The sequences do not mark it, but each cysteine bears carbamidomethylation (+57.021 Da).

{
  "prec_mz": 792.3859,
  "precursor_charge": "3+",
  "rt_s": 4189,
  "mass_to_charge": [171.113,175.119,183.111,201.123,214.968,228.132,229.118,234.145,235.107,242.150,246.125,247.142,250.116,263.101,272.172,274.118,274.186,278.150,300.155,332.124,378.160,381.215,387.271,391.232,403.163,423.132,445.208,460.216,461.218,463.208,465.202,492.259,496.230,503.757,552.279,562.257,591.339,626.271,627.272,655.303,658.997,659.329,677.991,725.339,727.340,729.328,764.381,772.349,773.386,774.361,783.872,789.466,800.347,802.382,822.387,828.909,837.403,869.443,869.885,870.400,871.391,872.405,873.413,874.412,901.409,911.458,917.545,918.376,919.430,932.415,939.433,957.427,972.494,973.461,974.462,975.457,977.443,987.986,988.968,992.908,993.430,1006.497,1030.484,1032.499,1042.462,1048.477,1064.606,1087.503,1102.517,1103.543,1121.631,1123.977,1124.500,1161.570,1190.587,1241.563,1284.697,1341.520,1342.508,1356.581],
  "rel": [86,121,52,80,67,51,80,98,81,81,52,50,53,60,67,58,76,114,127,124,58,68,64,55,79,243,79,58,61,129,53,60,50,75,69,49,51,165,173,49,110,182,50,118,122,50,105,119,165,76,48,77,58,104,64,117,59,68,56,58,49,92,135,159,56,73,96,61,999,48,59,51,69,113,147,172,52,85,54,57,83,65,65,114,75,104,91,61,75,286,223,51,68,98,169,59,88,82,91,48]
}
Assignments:
y2: 278.150
y3: 391.232
y5: 591.339
y7: 869.443
y8: 1006.497
y8^2: 503.757
y9: 1103.543
y9^2: 552.279
y10: 1190.587
y14^2: 773.386
y15^2: 837.403
y18^2: 987.986
b2: 229.118
y14-H2O^2: 764.381
y15-NH3^2: 828.909
a2: 201.123
Peptide call: IDDGPGFQGANISPHYDSLLMK
Reliability: strong, 90%
Mods: none
Elemental formula: C105H159N27O34S
Theoretical neutral mass: 2374.1263 Da
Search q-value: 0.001
Species: Ectocarpus siliculosus
Observed mass: 2374.136 Da

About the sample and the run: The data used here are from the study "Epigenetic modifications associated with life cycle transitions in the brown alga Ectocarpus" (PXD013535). The sample under study is from Ectocarpus siliculosus. Sample conditions: strain: Ec32; material: histones from isolated nuclei; extract: acid-extracted histones, SDS-PAGE gel band, protease digest. Peptides were generated by digestion with trypsin. Precursors were fragmented using HCD; instrument: Q Exactive HF-X.